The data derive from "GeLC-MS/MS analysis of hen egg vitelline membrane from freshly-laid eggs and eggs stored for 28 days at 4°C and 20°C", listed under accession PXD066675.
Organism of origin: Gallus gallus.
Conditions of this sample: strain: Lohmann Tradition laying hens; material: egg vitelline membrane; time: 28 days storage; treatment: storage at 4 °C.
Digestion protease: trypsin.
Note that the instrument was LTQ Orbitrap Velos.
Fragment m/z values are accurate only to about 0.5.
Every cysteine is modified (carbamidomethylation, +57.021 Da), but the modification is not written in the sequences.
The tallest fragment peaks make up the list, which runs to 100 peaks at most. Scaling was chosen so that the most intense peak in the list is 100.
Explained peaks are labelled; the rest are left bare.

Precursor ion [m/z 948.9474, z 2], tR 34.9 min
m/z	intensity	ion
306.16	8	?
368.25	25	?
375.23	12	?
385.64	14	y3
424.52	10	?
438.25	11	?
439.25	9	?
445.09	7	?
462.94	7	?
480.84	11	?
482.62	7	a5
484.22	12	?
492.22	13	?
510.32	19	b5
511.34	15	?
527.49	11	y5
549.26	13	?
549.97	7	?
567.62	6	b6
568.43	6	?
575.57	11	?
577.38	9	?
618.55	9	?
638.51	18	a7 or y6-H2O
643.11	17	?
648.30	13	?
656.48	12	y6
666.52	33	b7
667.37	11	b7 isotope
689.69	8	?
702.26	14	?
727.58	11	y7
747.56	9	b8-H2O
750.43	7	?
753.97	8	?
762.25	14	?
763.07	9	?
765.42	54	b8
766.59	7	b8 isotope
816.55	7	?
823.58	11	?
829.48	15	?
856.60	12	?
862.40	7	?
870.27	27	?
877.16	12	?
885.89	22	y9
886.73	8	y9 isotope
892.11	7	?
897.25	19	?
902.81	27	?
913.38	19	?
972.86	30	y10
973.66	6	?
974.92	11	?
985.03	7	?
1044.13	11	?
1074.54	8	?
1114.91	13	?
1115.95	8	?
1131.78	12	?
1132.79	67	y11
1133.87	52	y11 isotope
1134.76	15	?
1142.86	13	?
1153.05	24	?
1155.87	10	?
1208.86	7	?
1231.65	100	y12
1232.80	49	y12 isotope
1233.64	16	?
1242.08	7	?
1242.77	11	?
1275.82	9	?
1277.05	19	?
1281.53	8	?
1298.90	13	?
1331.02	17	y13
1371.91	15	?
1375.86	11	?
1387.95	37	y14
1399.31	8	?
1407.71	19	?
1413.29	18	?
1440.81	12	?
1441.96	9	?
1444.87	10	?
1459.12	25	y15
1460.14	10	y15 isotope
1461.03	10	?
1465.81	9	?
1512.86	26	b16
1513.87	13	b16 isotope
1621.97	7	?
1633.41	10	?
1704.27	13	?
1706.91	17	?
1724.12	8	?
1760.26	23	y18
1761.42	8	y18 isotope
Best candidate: HGEDAGVVCSGTAEAAPLR (confidence 99%)
Modified residues: only the fixed ones
Molecular formula: C77H125N25O29S
Calculated mass: 1895.8796 Da
Mass error: +0.4 ppm
Precursor neutral mass: 1895.880 Da